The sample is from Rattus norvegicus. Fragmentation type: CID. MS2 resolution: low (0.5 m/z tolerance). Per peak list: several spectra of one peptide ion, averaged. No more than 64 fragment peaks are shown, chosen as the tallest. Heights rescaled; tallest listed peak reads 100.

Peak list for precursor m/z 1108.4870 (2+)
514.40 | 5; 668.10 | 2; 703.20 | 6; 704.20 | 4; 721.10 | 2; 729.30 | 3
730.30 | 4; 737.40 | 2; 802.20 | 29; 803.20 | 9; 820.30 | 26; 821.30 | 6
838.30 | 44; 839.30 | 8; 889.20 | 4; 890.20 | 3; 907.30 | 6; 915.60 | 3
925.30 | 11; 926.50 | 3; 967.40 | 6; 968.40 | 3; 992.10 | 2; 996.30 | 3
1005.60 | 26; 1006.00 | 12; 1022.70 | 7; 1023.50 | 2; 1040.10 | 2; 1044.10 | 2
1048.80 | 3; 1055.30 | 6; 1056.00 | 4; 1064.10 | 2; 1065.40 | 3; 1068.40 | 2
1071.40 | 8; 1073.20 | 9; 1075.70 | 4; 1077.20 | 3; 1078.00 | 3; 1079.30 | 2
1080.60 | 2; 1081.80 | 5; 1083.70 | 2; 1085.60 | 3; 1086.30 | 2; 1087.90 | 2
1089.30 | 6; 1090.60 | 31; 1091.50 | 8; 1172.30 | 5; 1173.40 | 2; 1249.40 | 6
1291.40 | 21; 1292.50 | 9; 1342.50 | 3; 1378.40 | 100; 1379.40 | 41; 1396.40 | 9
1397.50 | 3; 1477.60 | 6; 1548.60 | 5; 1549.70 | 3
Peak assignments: 967.40 y8 | 1080.60 y9 | 1291.40 y11 | 1378.40 y12 | 1477.60 y13 | 1548.60 y14 | 668.10 b6 | 838.30 b8 | 925.30 b9 | 1249.40 b12 | 1396.40 b13 | 802.20 y7-H2O | 721.10 b7-H2O | 907.30 b9-H2O | 820.30 y7 or b8-H2O | 803.20 y7-H2O M+1 | 839.30 b8 M+1 | 968.40 y8 M+1 | 1292.50 y11 M+1 | 1379.40 y12 M+1 | 1397.50 b13 M+1 | 1549.70 y14 M+1
Peptide call: STGC(cam)DFAVSPNLM(ox)PM(ox)QQIST (fairly high)
Modifications: carbamidomethylation on C4, oxidation on M13 and oxidation on M15 | Molecular formula: C91H146N24O34S3 | Monoisotopic mass: 2214.9595 Da | Matched intensity: 61% | Bond coverage: 7 of 19 | From protein: Succinyl-CoA:3-ketoacid coenzyme A transferase 1, mitochondrial (Oxct1, B2GV06) | Position in protein: 501-520 | Species: Rattus norvegicus